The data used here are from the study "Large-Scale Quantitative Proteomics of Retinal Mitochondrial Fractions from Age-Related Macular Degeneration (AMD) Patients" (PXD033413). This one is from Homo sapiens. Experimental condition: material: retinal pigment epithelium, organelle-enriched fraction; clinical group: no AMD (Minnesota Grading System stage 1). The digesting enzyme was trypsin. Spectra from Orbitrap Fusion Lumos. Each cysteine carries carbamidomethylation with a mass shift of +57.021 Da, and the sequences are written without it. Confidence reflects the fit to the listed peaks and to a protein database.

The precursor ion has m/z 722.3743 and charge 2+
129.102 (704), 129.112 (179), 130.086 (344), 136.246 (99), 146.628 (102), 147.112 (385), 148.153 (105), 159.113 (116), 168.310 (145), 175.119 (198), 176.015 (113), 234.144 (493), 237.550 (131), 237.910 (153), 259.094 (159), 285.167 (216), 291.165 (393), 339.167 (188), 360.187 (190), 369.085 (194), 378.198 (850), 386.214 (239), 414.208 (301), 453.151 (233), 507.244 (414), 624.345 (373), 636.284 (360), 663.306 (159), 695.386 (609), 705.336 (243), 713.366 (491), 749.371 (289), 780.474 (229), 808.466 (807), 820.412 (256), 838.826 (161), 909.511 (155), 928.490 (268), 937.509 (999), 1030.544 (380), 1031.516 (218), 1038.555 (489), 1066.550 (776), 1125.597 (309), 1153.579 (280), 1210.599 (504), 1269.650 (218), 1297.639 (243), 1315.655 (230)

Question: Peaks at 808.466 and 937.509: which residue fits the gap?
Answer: The gap is 129.043, which matches glutamate (E), residue mass 129.043.

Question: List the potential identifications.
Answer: AGREPLALEESGSK, probability 99%

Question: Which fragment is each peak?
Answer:
y1-H2O	129.102
imm. R	129.112
y1-NH3	130.086
y1	147.112
y2	234.144
int. EE	259.094
b3	285.167
y3	291.165
y4-H2O	360.187
y4	378.198
a4	386.214
b4	414.208
y5	507.244
b6	624.345
y6	636.284
b7	695.386
parent-H2O++	713.366
y7	749.371
a8	780.474
b8	808.466
y8	820.412
a9	909.511
b9	937.509
y10	1030.544
a10	1038.555
b10	1066.550
b11	1153.579
b12	1210.599
a13	1269.650
b13	1297.639

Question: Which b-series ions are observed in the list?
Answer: b3, b4, b6, b7, b8, b9, b10, b11, b12 and b13.